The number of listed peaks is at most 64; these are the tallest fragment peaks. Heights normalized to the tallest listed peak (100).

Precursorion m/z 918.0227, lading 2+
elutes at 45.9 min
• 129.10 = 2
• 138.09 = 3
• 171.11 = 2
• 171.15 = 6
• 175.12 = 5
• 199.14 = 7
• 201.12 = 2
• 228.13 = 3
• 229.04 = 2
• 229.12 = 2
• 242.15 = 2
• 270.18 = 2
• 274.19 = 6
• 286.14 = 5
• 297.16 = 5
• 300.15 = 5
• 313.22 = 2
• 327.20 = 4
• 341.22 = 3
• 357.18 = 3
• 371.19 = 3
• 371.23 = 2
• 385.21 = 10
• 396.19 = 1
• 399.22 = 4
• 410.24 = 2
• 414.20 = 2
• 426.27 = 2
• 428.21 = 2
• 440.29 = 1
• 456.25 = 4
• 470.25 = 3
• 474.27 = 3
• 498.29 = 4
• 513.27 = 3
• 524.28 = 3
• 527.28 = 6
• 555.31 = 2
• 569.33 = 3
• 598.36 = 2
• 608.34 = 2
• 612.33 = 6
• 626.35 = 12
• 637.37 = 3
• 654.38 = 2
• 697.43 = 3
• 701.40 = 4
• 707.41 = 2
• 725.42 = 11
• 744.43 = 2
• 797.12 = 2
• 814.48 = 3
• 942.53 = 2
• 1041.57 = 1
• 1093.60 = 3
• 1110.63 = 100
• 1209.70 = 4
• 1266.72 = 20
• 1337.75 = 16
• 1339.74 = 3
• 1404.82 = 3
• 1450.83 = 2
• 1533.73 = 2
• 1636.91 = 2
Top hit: VVADIAGVPAQINIAEVR
Posterior probability: 0.99
Modified residues: none | Calculated monoisotopic mass: 1834.0312 Da | Matched intensity: 82% | Bonds covered: 13 of 17 | Stretches of unproven order: P9-A10, N13-I14, A15-E16
Explained peaks: 171.11 -> internal-VA, 171.15 -> a2, 175.12 -> y1, 199.14 -> b2, 201.12 -> internal-DI-CO, 228.13 -> internal-IN, 229.12 -> internal-DI, 242.15 -> internal-QI, 270.18 -> b3, 274.19 -> y2, 286.14 -> internal-VAD, 297.16 -> internal-PAQ, 300.15 -> internal-ADI, 341.22 -> internal-INI, 357.18 -> internal-DIAG, 385.21 -> b4, 399.22 -> internal-VADI, 410.24 -> internal-PAQI, 428.21 -> internal-NIAE, 474.27 -> y4, 498.29 -> b5, 524.28 -> internal-PAQIN, 569.33 -> b6, 598.36 -> a7, 608.34 -> b7-H2O, 626.35 -> b7, 637.37 -> internal-PAQINI, 697.43 -> a8, 701.40 -> y6, 707.41 -> b8-H2O, 725.42 -> b8, 814.48 -> y7, 942.53 -> y8, 1093.60 -> y10-NH3, 1110.63 -> y10, 1209.70 -> y11, 1266.72 -> y12, 1337.75 -> y13, 1450.83 -> y14, 1636.91 -> y16

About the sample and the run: Proteolytic enzyme: trypsin. Fragmentation by HCD.